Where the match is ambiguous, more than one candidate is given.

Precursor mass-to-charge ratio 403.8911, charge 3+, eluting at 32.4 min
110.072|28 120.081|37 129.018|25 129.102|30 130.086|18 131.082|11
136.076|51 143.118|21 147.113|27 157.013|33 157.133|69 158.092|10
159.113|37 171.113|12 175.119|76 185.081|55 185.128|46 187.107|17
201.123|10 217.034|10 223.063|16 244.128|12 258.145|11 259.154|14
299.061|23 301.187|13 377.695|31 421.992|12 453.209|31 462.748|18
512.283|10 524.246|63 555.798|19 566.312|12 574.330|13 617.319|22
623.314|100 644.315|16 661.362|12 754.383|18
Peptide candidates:
* VSVGIHGANVEK (99%)
Modifications: none; Elemental formula: C52H88N16O17; Calculated mass: 1208.6513 Da; Error: +0.1 ppm; Share of listed intensity explained: 27%; Backbone bonds with an ion: 6 of 11; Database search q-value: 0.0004; Species: Phaffia rhodozyma; Measured neutral mass: 1208.651 Da; Order not fixed by the main ion series: G4-I5, G7-E11
Fragment assignments: 147.113: y1, 617.319: y6, 754.383: y7, 377.695: y7^2, 462.748: y9^2, 512.283: y10^2, 555.798: y11^2, 187.107: b2, 129.102: y1-H2O, 130.086: y1-NH3, 258.145: y2-H2O, 159.113: a2, 244.128: int SVG, 110.072: imm. H

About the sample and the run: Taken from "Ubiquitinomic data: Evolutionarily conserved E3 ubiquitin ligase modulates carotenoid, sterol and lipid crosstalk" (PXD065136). In terms of species, the sample is from Phaffia rhodozyma. Experimental condition: strain: CBS 6938; genotype: wild type; material: cells; time: 12 h culture; extract: K-ε-GG ubiquitin remnant peptide enrichment. Proteolysis: trypsin. Fragmentation: HCD; instrument: Q Exactive HF-X.